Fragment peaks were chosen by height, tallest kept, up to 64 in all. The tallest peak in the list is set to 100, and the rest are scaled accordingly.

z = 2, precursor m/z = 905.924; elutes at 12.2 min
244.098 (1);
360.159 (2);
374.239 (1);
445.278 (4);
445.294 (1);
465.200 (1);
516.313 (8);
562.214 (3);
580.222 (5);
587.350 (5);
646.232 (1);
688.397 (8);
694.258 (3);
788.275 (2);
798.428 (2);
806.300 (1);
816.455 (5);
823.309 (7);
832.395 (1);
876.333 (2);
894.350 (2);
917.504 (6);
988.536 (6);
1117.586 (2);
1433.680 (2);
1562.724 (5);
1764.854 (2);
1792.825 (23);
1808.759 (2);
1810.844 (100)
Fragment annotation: y3 +NLK (374.239); y4 +A (445.278); y5 +A (516.313); y6 +A (587.350); y7 +T (688.397); y8 +Q (816.455); y9 +T (917.504); y10 +A (988.536); y11 +E (1117.586); y14 +SDN (1433.680); y15 +E (1562.724); y16(2+) +T (832.395); b4 (465.200); b5 +D (580.222); b6 +N (694.258); b7 +E (823.309); b8 +A (894.350); b3-H2O (360.159); b5-H2O (562.214); b8-H2O (876.333); precursor (1810.844)
Best match: FTESDNEATQTAAANLK (99%)
Calculated monoisotopic mass: 1809.8381 Da
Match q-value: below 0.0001
Protein match: Redoxin domain protein (Amuc_2173, B2UPV2)
Location: 306-322

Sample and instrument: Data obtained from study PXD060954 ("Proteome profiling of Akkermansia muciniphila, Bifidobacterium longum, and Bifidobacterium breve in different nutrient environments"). The specimen is from Akkermansia muciniphila ATCC BAA-835. Cell pellets lysed in 8 M urea, reduced, FASP alkylation and trypsin digestion, C18 ZipTip desalting; nanoElute C18 (25 cm Aurora) separation on a timsTOF Pro in positive DDA-PASEF mode; spectral counting (NSAF) quantification. Conditions of this sample: strain: ATCC BAA-835; treatment: monoculture; medium: BHI base medium; material: cell pellet; time: 24 h. The sample was digested using trypsin. The measurements were made on timsTOF Pro.